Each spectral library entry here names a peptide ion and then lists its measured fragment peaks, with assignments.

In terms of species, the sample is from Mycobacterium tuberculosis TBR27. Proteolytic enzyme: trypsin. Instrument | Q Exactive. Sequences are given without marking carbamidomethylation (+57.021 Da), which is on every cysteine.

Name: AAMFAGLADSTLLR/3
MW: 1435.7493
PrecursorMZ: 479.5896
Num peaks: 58
120.066 82
120.081 492 imm. F
129.102 77
130.065 49
141.066 71
143.081 124 b2
143.118 493 internal GL-CO
147.113 68
156.113 57
157.133 359 internal LA-CO
158.092 83 y1-NH3
159.076 94 internal AD-CO
170.059 57
171.113 117 internal GL
173.092 69
173.128 62
175.119 818 y1
185.128 136 internal LA
187.071 121 internal AD
191.118 113 internal FA-CO
197.130 72 internal TL-H2O
215.140 60 internal TL
219.114 90 internal FA
229.101 220
242.150 115 internal AGL
243.134 79
251.121 391 internal MF-CO
271.177 133 y2-NH3
276.134 272 internal FAG
279.117 201 internal MF
286.104 63
288.203 335 y2
290.149 63
350.155 91 internal AMF
357.932 71
361.227 69
373.185 111
385.183 70
394.180 80
401.286 801 y3
402.176 118
418.206 103
460.254 104
502.334 402 y4
505.233 76
542.284 84
553.344 101
589.284 90
589.367 999 y5
655.369 93
668.372 99
686.375 113
704.393 965 y6
714.851 96
757.422 267 y7-H2O
775.425 400 y7
946.535 110
1016.552 85
Confidence in the match: almost certain, 99%

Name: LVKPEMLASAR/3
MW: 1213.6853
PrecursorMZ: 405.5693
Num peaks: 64
120.081 52
129.102 913
131.082 38 internal AS-CO
136.076 87
147.113 48
157.134 204 internal LA-CO
158.093 294 y1-NH3
159.077 94 internal AS
159.092 40
175.119 753 y1
185.128 51 internal LA
185.165 570 a2
199.108 146 internal PE-CO
212.103 52
213.160 226 b2
217.137 41
226.155 144 internal KP
227.103 519 internal PE
228.171 54 internal VK
229.131 181 y2-NH3
235.108 270
244.130 83
246.156 198 y2
303.183 125
311.700 156
316.162 120 y3-NH3
326.145 91
333.188 999 y3
335.700 39
337.187 121 internal KPE-H2O
355.198 139 internal KPE
358.144 405 internal PEM
363.188 134
370.247 40
379.271 50
386.215 144 y4-H2O
387.200 202 y4-NH3
410.241 243
437.726 181 y8++
441.217 40
443.235 41
462.256 52
471.229 105 internal PEML
472.294 45
482.266 123
485.280 175 b9++
486.239 427 internal KPEM
493.264 43 y9-NH3++
501.775 106 y9++
502.278 183
509.308 84
517.310 989 y5
522.266 36
549.280 103
567.352 195 b5
599.322 44
613.301 141
635.417 40
648.350 332 y6
698.390 376 b6
759.383 44 y7-H2O
777.393 195 y7
856.429 38 y8-H2O
874.443 771 y8
Confidence in the match: almost certain, 99%